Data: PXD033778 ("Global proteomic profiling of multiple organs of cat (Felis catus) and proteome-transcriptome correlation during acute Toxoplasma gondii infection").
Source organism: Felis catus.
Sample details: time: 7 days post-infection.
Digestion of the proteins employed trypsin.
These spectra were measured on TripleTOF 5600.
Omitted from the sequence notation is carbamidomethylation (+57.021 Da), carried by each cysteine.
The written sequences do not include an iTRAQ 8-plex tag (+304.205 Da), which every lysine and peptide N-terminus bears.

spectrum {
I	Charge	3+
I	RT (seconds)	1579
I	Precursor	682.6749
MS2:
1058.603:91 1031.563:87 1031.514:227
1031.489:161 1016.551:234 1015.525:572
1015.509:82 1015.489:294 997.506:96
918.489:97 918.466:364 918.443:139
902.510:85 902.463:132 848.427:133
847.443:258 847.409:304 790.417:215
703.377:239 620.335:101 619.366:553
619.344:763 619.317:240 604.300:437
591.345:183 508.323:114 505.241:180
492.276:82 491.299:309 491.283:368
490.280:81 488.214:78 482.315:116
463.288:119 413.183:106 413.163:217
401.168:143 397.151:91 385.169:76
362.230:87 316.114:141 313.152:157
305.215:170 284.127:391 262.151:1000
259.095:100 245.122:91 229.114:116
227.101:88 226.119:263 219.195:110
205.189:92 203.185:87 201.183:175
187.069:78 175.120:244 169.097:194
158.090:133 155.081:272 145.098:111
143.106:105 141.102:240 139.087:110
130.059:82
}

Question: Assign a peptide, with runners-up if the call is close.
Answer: WQPGEEPAGSVVQDSR
Probability: 99%
Other candidates: -

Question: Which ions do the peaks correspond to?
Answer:
- 158.09: y1-NH3
- 175.12: y1
- 226.12: internal PAG
- 245.12: y2-NH3
- 262.15: y2
- 284.13: internal PGE
- 305.22: tag ion
- 313.15: internal PAGS
- 316.11: internal GEE
- 488.21: y4-NH3
- 491.30: b1
- 505.24: y4
- 591.35: a2
- 604.30: y5
- 619.34: b2
- 703.38: y6
- 790.42: y7
- 847.44: y8
- 902.46: b5
- 918.47: y9
- 997.51: y10-H2O
- 1015.51: y10
- 1031.51: b6

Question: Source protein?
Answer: Ubiquitin carboxyl-terminal hydrolase (UCHL5, A0ABI7Y4R4), residues 70 to 85.

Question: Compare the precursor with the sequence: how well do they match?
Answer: Theoretical m/z = 682.6780, thus error = -4.5 ppm.

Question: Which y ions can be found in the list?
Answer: y1, y2, y4, y5, y6, y7, y8, y9 and y10.

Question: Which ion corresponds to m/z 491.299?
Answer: The peak at m/z 491.299 comes from b1, that is, the first residue (W), charge 1+.